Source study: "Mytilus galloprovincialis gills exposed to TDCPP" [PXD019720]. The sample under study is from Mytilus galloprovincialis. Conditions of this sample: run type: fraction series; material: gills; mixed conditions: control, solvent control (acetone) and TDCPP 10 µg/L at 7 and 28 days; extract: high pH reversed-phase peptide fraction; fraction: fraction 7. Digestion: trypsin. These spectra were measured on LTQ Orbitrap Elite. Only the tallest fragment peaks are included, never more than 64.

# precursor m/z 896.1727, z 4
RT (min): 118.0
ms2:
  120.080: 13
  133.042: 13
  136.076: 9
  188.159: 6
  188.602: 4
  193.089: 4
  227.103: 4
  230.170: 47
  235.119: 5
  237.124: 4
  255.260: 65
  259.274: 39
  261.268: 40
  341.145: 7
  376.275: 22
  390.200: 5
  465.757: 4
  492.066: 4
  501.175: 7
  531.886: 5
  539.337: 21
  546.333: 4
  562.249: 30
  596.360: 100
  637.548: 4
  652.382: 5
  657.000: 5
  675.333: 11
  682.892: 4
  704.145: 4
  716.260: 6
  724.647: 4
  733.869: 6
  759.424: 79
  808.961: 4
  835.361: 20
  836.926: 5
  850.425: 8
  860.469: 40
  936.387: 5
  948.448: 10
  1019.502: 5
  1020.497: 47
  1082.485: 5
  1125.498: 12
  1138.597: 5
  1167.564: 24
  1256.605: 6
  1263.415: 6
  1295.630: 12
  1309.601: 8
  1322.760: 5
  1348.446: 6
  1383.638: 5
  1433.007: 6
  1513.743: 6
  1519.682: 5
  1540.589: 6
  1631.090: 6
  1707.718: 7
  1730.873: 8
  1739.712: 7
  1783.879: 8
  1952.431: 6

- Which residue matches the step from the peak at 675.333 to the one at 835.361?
  The distance between the peaks is 160.028, which fits the residue mass of cysteine (C) with carbamidomethylation, 160.031.

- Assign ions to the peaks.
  {"120.080": "imm F", "133.042": "imm C(cam)", "136.076": "imm Y", "227.103": "PE internal", "230.170": "intact tag", "235.119": "PH internal", "341.145": "PEN internal", "376.275": "y1+", "390.200": "b1+", "501.175": "PENC(+57.02) internal", "539.337": "y2+", "562.249": "b3+", "596.360": "y3+", "675.333": "b4+", "716.260": "PENC(+57.02)SQ internal", "759.424": "y4+", "835.361": "b5+", "850.425": "b10++", "860.469": "y5+", "948.448": "b6+", "1020.497": "y6+", "1167.564": "y7+", "1295.630": "y8+"}

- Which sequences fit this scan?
  (+229.16)-C(+57.02)GDIC(+57.02)LC(+57.02)K(+229.16)PHPENC(+57.02)SQFC(+57.02)TYGYK(+229.16)
Chance of being right: 99%
Other candidates: -

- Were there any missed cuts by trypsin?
  It has none.

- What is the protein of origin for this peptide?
  Antistasin-like domain-containing protein (MGAL_10B069366, A0A8B6BW56), residues 85 to 107.

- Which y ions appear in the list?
  y1, y2, y3, y4, y5, y6, y7 and y8.